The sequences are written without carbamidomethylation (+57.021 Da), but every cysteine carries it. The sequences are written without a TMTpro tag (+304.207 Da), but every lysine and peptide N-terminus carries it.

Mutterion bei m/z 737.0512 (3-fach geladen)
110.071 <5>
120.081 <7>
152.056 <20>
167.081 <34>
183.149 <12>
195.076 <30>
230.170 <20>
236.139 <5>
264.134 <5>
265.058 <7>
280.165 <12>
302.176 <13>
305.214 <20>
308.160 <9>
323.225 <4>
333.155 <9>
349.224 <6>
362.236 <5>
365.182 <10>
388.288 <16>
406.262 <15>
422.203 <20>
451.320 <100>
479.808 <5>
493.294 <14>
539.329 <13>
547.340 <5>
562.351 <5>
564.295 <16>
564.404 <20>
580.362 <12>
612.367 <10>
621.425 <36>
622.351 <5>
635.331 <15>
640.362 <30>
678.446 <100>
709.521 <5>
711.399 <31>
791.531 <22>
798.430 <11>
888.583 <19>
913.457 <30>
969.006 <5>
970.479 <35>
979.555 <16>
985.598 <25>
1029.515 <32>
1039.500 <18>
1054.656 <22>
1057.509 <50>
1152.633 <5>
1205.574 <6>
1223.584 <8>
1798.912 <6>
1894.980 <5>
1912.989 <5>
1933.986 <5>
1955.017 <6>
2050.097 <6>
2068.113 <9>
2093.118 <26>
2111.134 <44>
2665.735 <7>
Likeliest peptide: TSFASDGSPS(ph)PLGGIK 0.99
Mods: phosphorylation on S10
Calculated monoisotopic mass: 2208.1325 Da
Error: -0.3 ppm
Explained intensity: 57%
Backbone bonds with an ion: 14 of 15
Protein's organism: Mus musculus
Observed mass: 2208.132 Da
Peptide ends: one end was not made by the enzyme
Fragment annotation: imm F at 120.08 | int(PS(ph)) at 265.06 | tag ion at 305.21 | b1 at 406.26 | y1 at 451.32 | b2 at 493.29 | y2 at 564.40 | a3 at 612.37 | y3 at 621.43 | b3-H2O at 622.35 | b3 at 640.36 | y4 at 678.45 | b4 at 711.40 | y5 at 791.53 | b5 at 798.43 | y6 at 888.58 | b6 at 913.46 | b7 at 970.48 | a8 at 1029.52 | b8-H2O at 1039.50 | y8-H3PO4 at 1054.66 | b8 at 1057.51 | y8 at 1152.63 | b10-H3PO4 at 1223.58

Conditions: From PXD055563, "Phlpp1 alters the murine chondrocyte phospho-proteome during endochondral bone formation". This sample is of Mus musculus origin. Recorded for this sample: material: chondrocytes; extract: phosphopeptide enriched (Fe-NTA); fraction: 02. Proteins were digested with trypsin. Mass spectrometer: Orbitrap Fusion Lumos.